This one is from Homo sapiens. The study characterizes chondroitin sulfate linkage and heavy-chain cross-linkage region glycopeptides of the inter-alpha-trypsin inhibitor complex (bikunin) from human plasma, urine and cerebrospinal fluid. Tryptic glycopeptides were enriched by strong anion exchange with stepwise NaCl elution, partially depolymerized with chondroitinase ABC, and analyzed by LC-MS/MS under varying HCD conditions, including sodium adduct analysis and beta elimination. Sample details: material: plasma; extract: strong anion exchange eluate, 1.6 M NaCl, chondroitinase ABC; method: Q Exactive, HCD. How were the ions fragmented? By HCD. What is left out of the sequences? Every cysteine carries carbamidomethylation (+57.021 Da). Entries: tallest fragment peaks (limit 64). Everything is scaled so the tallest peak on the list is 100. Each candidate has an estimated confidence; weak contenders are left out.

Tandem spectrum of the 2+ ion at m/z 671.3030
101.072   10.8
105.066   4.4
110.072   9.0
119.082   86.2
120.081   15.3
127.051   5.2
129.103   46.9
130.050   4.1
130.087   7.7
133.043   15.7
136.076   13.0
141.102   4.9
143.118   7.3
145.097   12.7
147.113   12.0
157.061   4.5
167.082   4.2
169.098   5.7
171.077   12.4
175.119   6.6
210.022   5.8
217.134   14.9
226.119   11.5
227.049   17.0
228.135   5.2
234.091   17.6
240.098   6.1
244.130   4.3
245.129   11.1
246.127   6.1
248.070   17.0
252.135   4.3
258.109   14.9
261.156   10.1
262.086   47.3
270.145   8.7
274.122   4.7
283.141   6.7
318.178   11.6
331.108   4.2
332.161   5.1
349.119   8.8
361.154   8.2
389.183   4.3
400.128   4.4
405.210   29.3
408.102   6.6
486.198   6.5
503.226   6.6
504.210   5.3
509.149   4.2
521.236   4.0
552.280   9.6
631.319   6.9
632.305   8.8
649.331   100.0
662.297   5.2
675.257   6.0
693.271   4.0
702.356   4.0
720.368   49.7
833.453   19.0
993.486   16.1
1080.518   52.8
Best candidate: TCSCLAPFSGNK - 99%
PTMs: only the fixed ones
Calculated monoisotopic mass: 1340.5853 Da
Error: +4.6 ppm
Intensity explained: 69%
From protein: Factor VII-activating protease (HABP2, Q14520)
Position in protein: 96-107
Protein's organism: Homo sapiens
Neutral mass: 1340.591 Da
Order not fixed by the main ion series: T1-C2
Fragment assignments: 120.081 [imm F], 129.103 [y1-H2O], 130.087 [y1-NH3], 133.043 [imm C(cam)], 141.102 [int(AP-CO)], 147.113 [y1], 169.098 [int(AP)], 217.134 [int(PF-CO)], 234.091 [a2], 244.130 [y2-NH3], 245.129 [int(PF)], 246.127 [int(CL-CO)], 248.070 [int(CS)], 261.156 [y2], 262.086 [b2], 274.122 [int(CL)], 318.178 [y3], 331.108 [b3-H2O], 332.161 [int(PFS)], 349.119 [b3], 361.154 [int(SCL)], 389.183 [int(PFSG)], 405.210 [y4], 408.102 [int(CSC)], 503.226 [int(PFSGN)], 509.149 [b4], 552.280 [y5], 631.319 [y6-H2O], 632.305 [y6-NH3], 649.331 [y6], 662.297 [p-H2O^2], 675.257 [b6-H2O], 693.271 [b6], 702.356 [y7-H2O], 720.368 [y7], 833.453 [y8], 993.486 [y9], 1080.518 [y10]